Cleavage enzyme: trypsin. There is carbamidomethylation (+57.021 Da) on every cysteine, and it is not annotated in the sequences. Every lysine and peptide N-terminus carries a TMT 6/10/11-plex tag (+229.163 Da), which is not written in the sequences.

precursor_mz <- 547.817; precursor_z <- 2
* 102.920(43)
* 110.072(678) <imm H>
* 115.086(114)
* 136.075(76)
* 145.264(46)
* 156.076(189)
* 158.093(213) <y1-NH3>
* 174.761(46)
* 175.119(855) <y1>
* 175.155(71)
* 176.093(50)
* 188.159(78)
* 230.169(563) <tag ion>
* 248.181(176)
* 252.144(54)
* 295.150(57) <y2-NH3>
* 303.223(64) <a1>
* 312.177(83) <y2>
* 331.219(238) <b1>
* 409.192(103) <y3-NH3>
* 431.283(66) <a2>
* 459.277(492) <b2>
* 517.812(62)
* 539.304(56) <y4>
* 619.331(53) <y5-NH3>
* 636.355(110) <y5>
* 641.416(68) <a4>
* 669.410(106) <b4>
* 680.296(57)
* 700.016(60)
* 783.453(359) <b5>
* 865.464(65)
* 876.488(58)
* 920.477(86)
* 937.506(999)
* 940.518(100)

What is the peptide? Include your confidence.
TQPLNHR
Conf.: firm, 99%

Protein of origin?
Carbonic anhydrase 6 (CA6, P23280), residues 266 to 272.

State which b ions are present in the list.
b1, b2, b4 and b5.

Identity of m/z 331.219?
m/z 331.219: b1, the first residue (T), charge 1+.

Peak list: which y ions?
y1, y2, y4 and y5.